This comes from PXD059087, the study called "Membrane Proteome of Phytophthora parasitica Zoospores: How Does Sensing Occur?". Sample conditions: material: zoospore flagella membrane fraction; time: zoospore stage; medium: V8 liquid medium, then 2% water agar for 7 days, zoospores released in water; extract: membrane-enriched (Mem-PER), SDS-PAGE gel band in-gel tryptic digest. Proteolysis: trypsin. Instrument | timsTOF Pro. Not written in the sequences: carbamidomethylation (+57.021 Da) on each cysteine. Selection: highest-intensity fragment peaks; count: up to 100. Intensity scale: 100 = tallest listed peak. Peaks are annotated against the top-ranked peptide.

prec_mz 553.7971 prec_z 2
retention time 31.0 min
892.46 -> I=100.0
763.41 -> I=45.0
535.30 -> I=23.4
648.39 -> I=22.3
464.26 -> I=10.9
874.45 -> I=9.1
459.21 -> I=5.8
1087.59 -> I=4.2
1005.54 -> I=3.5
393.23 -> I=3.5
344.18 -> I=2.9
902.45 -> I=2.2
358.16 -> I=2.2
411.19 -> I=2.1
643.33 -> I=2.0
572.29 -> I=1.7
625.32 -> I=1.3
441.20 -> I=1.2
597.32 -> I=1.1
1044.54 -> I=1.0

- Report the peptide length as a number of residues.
  10 residues in total.

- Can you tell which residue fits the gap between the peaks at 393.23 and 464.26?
  For a gap of 71.03, the match is alanine (A), with residue mass 71.04.

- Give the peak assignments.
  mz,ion
393.23,y3 +FAR
464.26,y4 +A
535.30,y5 +A
648.39,y6 +L
763.41,y7 +D
892.46,y8 +E
1005.54,y9 +L
344.18,b3 +TLE
459.21,b4 +D
572.29,b5 +L
643.33,b6 +A
874.45,y8-H2O
441.20,b4-H2O
625.32,b6-H2O
358.16,internal LED

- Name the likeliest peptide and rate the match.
  TLEDLAAFAR
Posterior probability: 99%

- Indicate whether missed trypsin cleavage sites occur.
  Missed cleavages: none.

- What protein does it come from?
  Protein disulfide-isomerase domain (L914_01048, W2JSX6), residues 124 to 133; number of other genes with the same peptide: 1.